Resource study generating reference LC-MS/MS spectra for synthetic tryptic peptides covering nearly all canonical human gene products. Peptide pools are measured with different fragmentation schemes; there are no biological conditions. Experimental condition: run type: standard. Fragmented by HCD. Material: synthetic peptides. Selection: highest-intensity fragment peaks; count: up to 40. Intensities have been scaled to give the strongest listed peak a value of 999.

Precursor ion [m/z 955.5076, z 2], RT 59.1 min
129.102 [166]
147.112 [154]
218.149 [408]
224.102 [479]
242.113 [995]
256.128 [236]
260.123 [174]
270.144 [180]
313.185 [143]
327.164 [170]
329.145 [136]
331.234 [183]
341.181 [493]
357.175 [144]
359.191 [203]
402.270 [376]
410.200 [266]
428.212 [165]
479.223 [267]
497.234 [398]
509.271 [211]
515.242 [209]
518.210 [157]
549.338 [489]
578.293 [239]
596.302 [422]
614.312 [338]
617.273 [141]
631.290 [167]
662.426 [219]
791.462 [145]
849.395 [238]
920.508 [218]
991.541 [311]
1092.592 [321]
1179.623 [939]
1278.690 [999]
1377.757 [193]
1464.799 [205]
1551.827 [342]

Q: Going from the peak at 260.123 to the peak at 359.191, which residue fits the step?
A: The spacing comes out at 99.068. That corresponds to valine (V), residue mass 99.068.

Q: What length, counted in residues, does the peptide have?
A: A total of 19 residues.

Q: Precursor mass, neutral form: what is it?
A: 1909.001 Da, which is the difference m/z − 1.00728 multiplied by 2.

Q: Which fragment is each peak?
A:
- 147.112: y1+ +K
- 218.149: y2+ +A
- 331.234: y3+ +I
- 402.270: y4+ +A
- 549.338: y5+ +F
- 662.426: y6+ +I
- 791.462: y7+ +E
- 920.508: y8+ +E
- 991.541: y9+ +A
- 1092.592: y10+ +T
- 1179.623: y11+ +S
- 1278.690: y12+ +V
- 1377.757: y13+ +V
- 1464.799: y14+ +S
- 1551.827: y15+ +S
- 260.123: b3+ +AST
- 359.191: b4+ +V
- 129.102: y1-H2O+
- 242.113: b3-H2O+
- 341.181: b4-H2O+
- 428.212: b5-H2O+
- 515.242: b6-H2O+
- 614.312: b7-H2O+

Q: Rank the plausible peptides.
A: ASTVSSVVSTAEEIFAIAK, probability 0.99

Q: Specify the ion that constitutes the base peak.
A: m/z 1278.690 is assigned as y12+, that is, the last 12 residues (VSTAEEIFAIAK), charge 1+.

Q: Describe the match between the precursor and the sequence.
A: The calculated m/z is 955.5095, so the error is -2.0 ppm.

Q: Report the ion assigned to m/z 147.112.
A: Assignment for m/z 147.112: y1+, i.e. the last residue (K), charge 1+.

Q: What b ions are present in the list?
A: b3 and b4.